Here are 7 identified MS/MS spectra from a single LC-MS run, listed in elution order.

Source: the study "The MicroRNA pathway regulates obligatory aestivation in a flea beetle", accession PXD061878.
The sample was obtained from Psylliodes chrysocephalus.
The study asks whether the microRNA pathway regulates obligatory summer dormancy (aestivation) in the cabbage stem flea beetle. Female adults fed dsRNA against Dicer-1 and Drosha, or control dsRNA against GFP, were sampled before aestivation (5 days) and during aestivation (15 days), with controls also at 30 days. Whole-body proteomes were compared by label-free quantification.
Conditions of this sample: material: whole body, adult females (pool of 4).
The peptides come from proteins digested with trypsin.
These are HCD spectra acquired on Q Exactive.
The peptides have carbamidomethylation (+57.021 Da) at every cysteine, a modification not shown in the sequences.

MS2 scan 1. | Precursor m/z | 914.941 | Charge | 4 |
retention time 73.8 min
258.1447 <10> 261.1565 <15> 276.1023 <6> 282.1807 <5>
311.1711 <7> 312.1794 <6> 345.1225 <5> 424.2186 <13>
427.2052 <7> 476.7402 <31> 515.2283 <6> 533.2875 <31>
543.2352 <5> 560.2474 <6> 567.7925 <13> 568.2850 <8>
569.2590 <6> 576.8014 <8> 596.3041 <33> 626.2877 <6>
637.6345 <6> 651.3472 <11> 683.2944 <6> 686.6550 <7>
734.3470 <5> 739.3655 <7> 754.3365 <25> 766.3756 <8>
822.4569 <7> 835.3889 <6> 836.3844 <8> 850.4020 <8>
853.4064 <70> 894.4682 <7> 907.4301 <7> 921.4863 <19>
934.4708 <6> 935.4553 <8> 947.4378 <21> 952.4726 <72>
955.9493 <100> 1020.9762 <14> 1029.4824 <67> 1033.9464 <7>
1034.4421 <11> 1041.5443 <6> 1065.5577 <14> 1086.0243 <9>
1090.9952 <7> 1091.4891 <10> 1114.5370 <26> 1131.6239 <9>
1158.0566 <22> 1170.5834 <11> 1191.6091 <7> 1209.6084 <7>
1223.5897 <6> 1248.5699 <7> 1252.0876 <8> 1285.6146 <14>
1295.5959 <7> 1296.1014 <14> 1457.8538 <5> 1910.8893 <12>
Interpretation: NPVQEDAVVISGMSGIFPNSNNVDEFKDNLYNK isolated at M+2, 0.98
Modifications: none
Monoisotopic mass: 3653.7308 Da
From protein: Uncharacterized protein (PSYICH_LOCUS4384, A0A9P0CR35)
Residues: 21-53
Annotated peaks: y16^2 at 955.9493, b9 at 952.4726, b8 at 853.4064, y17^2 at 1029.4824, y19^2 at 1114.5370, b7 at 754.3365, y20^2 at 1158.0566, y16-NH3^2 at 947.4378, y2 at 261.1565, y17-NH3^2 at 1020.9762, y23^2 isotope at 1296.1014, b10 at 1065.5577, y10 at 1285.6146, y3 at 424.2186, y16 at 1910.8893, y9 at 1170.5834, y5 at 651.3472, int ISG at 258.1447, y18^2 at 1086.0243, y14^2 at 850.4020, y6 at 766.3756, b8-NH3 at 836.3844, b9-NH3 at 935.4553, y22^2 at 1252.0876, b12-H2O at 1191.6091, y17^3 at 686.6550, y23^2 at 1295.5959, b12 at 1209.6084, y15^2 at 907.4301, b3 at 311.1711, y7 at 894.4682, int PVQED at 569.2590, y8 at 1041.5443, b8-H2O at 835.3889, int SGM at 276.1023, y16^3 at 637.6345, b9-H2O at 934.4708, b6 at 683.2944, int PNSNNV at 626.2877

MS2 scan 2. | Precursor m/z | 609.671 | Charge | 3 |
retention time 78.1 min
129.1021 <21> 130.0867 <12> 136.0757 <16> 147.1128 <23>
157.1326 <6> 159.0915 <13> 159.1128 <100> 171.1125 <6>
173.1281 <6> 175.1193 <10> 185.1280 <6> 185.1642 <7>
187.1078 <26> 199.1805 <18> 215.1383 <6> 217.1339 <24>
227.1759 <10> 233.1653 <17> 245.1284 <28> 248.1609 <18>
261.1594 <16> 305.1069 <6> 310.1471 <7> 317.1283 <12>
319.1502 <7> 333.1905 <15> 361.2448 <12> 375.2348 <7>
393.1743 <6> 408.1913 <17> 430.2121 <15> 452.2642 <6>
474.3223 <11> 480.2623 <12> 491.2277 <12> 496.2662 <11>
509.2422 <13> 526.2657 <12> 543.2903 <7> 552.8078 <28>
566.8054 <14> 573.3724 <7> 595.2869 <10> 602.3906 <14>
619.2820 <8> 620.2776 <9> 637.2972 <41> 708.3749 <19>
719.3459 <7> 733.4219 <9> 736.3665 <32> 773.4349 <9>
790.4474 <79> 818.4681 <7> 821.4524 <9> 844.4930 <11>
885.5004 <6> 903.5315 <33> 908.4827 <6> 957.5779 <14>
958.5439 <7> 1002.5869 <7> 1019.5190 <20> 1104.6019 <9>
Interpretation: SVPFYTQVLGMQLLTK isolated at M+2, 0.99
Modifications: none
Monoisotopic mass: 1823.9855 Da
From protein: lactoylglutathione lyase (PSYICH_LOCUS5317, A0A9P0G8V7)
Residues: 104-119
Annotated peaks: a2 at 159.1128, y7 at 790.4474, int PFYTQ at 637.2972, y8 at 903.5315, int PFYTQV at 736.3665, b2 at 187.1078, y1 at 147.1128, y1-H2O at 129.1021, y2 at 248.1609, int PFY at 408.1913, imm. Y at 136.0757, int LGMQ at 430.2121, y5 at 602.3906, int PFYT at 509.2422, y3 at 361.2448, y1-NH3 at 130.0867, int GMQ at 317.1283, y4 at 474.3223, y7-NH3 at 773.4349, y6 at 733.4219, y9 at 1002.5869, y8^2 at 452.2642, int YTQ at 393.1743

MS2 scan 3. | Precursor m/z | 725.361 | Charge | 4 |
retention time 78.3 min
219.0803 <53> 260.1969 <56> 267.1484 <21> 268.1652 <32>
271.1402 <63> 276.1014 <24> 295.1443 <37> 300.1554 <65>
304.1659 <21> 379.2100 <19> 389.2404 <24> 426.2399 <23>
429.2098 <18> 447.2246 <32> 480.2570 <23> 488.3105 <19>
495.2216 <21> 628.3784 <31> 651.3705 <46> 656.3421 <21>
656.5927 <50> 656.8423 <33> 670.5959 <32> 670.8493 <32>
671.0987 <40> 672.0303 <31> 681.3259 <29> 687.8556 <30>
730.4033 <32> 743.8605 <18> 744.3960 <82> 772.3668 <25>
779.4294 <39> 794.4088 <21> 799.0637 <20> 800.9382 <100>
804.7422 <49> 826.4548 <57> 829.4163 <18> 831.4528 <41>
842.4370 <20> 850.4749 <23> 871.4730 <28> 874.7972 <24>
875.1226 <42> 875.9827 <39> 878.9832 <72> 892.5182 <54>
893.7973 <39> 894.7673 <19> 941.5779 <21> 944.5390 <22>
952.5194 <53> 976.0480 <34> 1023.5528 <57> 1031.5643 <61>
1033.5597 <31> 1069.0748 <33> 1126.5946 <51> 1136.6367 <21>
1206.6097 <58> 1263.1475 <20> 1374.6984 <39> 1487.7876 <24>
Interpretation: SMGPLCDADTVVHLQHLMLQYVELK isolated at M+1, 0.90
Modifications: only the fixed ones
Monoisotopic mass: 2896.4285 Da
From protein: DUF8206 domain-containing protein (PSYICH_LOCUS11019, A0A9P0CYN2)
Residues: 524-548
Annotated peaks: y20^2 at 1206.6097, y8 at 1023.5528, y13^2 at 826.4548, y2 at 260.1969, y7 at 892.5182, b2 at 219.0803, y19^2 at 1126.5946, y22^4 isotope at 656.5927, y20^3 at 804.7422, y5 at 651.3705, y23^4 2nd isotope at 671.0987, y14^2 at 875.9827, y23^3 at 893.7973, y6 at 779.4294, y16^2 at 976.0480, y22^4 2nd isotope at 656.8423, y18^2 at 1069.0748, y23^4 at 670.5959, y23^4 isotope at 670.8493, int GPL at 268.1652, y17^2 at 1033.5597, b3 at 276.1014, y22^3 at 874.7972, y3 at 389.2404, y9 at 1136.6367, y22^4 at 656.3421, y21^3 at 842.4370, y21^2 at 1263.1475, y4 at 488.3105, int HLQ at 379.2100

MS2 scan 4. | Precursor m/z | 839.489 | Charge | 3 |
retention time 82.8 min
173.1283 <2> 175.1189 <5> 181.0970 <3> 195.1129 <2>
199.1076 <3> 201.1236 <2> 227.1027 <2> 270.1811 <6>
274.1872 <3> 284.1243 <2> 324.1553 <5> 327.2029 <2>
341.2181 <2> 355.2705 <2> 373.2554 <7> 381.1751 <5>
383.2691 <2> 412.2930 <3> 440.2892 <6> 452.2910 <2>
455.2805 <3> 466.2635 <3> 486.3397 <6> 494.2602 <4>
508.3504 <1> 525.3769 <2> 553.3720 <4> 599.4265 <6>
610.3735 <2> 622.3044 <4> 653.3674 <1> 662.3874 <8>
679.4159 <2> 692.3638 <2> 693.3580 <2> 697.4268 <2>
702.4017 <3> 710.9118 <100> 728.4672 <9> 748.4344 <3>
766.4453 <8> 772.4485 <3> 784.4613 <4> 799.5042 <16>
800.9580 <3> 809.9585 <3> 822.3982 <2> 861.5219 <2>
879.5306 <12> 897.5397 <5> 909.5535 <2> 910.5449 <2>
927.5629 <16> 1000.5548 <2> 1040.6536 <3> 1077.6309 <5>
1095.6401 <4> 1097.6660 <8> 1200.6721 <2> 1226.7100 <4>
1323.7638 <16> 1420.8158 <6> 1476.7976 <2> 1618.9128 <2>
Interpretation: IGVLGLGSSIPTPPEGIQAELIVVR isolated at M+1, 0.99
Modifications: none
Monoisotopic mass: 2514.4421 Da
From protein: Carboxypeptidase Q (PSYICH_LOCUS3132, A0A9P0CGI2)
Residues: 21-45
Annotated peaks: y13^2 at 710.9118, y8 at 927.5629, y12 at 1323.7638, y7 at 799.5042, b10-H2O at 879.5306, y6 at 728.4672, y10 at 1097.6660, b9-H2O at 766.4453, y12^2 at 662.3874, y3 at 373.2554, y13 at 1420.8158, b3 at 270.1811, y4 at 486.3397, y5 at 599.4265, b5 at 440.2892, b10 at 897.5397, b12-H2O at 1077.6309, int PPE at 324.1553, int PPEG at 381.1751, y1 at 175.1189, b9 at 784.4613, b6 at 553.3720, b12 at 1095.6401, y11 at 1226.7100, int PPEGI at 494.2602, y13-NH3^2 at 702.4017, y2 at 274.1872, y8-H2O^2 at 455.2805, int PT at 199.1076, y15-H2O^2 at 800.9580, a5 at 412.2930, int PT-H2O at 181.0970, y9 at 1040.6536, y15^2 at 809.9585, a6 at 525.3769, int GVLG at 327.2029, y15 at 1618.9128, b8-H2O at 679.4159, int SI-CO at 173.1283, int PP at 195.1129, a4 at 355.2705, b8 at 697.4268, int PEG at 284.1243, int SI at 201.1236, b4 at 383.2691, y8-H2O at 909.5535, int PE at 227.1027, int LGLG at 341.2181

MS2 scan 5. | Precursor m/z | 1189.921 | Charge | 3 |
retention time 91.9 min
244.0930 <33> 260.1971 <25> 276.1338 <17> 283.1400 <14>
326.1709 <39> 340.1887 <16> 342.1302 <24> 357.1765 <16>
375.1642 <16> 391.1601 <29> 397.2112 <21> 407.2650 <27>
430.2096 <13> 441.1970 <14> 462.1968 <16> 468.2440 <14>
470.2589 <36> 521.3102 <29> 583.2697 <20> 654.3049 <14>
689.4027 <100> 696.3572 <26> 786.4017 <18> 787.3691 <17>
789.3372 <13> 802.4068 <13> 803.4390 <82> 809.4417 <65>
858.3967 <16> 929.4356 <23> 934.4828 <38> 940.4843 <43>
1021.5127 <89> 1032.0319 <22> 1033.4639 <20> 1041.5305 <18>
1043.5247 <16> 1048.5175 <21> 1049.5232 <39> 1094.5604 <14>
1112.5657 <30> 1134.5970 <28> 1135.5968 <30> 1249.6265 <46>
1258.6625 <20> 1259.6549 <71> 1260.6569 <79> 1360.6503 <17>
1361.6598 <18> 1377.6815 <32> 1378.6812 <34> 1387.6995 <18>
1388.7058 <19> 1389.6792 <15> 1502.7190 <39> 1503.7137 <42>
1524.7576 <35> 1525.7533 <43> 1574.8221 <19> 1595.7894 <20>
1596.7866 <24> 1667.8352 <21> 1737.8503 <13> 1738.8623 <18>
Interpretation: LLQDPEIMTAFQDPEVAAAFQDISMNPANFIK isolated at M+3, 0.99
Modifications: none
Monoisotopic mass: 3563.7316 Da
From protein: STI1 domain-containing protein (PSYICH_LOCUS5181, A0A9P0CQ41)
Residues: 578-609
Annotated peaks: y6 at 689.4027, y9 at 1021.5127, y7 at 803.4390, b7 at 809.4417, y11 at 1249.6265, b8 at 940.4843, y13 isotope at 1525.7533, b13 isotope at 1503.7137, b13 at 1502.7190, int PEV at 326.1709, y8 at 934.4828, b4 at 470.2589, y13 at 1524.7576, y12 isotope at 1378.6812, int QD at 244.0930, y12 at 1377.6815, b10 at 1112.5657, y10 isotope at 1135.5968, y4 at 521.3102, int FQD at 391.1601, y10 at 1134.5970, y3 at 407.2650, b6 at 696.3572, y2 at 260.1971, int DPE at 342.1302, y14 isotope at 1596.7866, y19^2 at 1032.0319, int PEVA at 397.2112, y14 at 1595.7894, b12 isotope at 1388.7058, y12-NH3 isotope at 1361.6598, b9 at 1041.5305, y16 isotope at 1738.8623, b12 at 1387.6995, int FQ at 276.1338, y12-NH3 at 1360.6503, int PEI at 340.1887, int LQD at 357.1765, int AFQD at 462.1968, int DPEV at 441.1970, int NPA at 283.1400, int PEVAA at 468.2440, b10-H2O at 1094.5604, int PANF at 430.2096, y16 at 1737.8503

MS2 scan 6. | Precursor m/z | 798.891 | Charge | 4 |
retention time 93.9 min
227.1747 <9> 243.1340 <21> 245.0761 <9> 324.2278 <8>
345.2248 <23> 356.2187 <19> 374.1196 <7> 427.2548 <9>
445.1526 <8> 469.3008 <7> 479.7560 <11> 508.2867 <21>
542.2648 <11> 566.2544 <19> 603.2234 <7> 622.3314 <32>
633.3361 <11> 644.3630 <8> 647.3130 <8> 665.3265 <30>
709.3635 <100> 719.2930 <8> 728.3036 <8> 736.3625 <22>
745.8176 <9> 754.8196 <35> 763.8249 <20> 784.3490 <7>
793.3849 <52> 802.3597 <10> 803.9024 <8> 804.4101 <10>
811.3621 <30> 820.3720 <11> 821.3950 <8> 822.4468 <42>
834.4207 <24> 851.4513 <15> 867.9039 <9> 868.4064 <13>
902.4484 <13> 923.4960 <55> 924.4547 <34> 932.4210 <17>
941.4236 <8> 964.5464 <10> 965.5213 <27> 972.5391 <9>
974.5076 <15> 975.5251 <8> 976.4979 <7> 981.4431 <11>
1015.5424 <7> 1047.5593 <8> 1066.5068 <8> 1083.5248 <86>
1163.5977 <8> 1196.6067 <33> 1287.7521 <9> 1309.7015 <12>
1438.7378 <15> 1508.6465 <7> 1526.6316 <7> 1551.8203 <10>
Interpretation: ELHDAVAGMGTDEEAIIEILCTLSNYGIR isolated at M+2, 0.99
Modifications: only the fixed ones
Monoisotopic mass: 3189.5322 Da
From protein: Annexin (PSYICH_LOCUS8750, A0A9P0GAD9)
Residues: 101-129
Annotated peaks: y6 at 709.3635, y9 at 1083.5248, y8 at 923.4960, b8 at 793.3849, y7 at 822.4468, b15-H2O^2 at 754.8196, y10 at 1196.6067, y5 at 622.3314, b16-H2O^2 at 811.3621, b6 at 665.3265, y3 at 345.2248, b7 at 736.3625, b2 at 243.1340, y4 at 508.2867, b15^2 at 763.8249, b5 at 566.2544, int IIE at 356.2187, b18-H2O^2 at 932.4210, y12 at 1438.7378, b17-H2O^2 isotope at 868.4064, y11 at 1309.7015, b16^2 at 820.3720, b10 at 981.4431, y9^2 at 542.2648, y13 at 1551.8203, int DE at 245.0761, b17-H2O^2 at 867.9039, int II at 227.1747, int EAII at 427.2548, b6-H2O at 647.3130, y9-NH3 at 1066.5068, b14^2 at 728.3036, b18^2 at 941.4236, int IIEI at 469.3008, b15 at 1526.6316, b15-H2O at 1508.6465, int DEE at 374.1196

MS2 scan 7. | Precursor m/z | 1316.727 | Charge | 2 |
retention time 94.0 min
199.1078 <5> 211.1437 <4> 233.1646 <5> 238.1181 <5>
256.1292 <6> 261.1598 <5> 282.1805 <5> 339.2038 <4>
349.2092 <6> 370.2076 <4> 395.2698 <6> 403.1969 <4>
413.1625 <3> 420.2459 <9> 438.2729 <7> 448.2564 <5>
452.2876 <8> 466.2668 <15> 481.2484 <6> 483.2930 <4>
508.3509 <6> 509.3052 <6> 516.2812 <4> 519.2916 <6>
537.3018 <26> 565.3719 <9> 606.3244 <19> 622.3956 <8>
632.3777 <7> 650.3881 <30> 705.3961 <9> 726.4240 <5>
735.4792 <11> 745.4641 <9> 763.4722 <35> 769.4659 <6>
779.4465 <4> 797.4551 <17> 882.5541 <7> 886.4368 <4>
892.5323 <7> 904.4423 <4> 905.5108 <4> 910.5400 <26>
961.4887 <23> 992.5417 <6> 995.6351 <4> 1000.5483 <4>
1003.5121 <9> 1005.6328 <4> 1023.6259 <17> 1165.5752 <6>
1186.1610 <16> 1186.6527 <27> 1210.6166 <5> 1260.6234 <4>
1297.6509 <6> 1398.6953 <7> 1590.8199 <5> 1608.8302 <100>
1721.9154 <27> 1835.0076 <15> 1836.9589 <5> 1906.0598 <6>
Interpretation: FLPTGPLALLPLTSSMSSLVWATTK isolated at M+1, 0.99
Modifications: none
Monoisotopic mass: 2630.4393 Da
From protein: Ubiquinone biosynthesis monooxygenase COQ6, mitochondrial (coq6, A0A9P0D5J3)
Residues: 248-272
Annotated peaks: y15 at 1608.8302, y16 at 1721.9154, y23^2 isotope at 1186.6527, int PTGPLA at 537.3018, b9 at 910.5400, y5 at 606.3244, b10 at 1023.6259, b8 at 797.4551, y23^2 at 1186.1610, y17 at 1835.0076, int PTGPL at 466.2668, y4 at 420.2459, y6 at 705.3961, y13 at 1398.6953, b9-H2O at 892.5323, int PTG at 256.1292, int PLALL at 508.3509, y12 at 1297.6509, y3 at 349.2092, y9 at 992.5417, a8 at 769.4659, int PLA at 282.1805, y15-H2O at 1590.8199, int PTG-H2O at 238.1181, b2 at 261.1598, a2 at 233.1646, int PT at 199.1078, b7 at 726.4240, y11 at 1210.6166, b8-H2O at 779.4465, b5 at 516.2812, int GPLA at 339.2038, a10 at 995.6351, int LP at 211.1437, y8 at 905.5108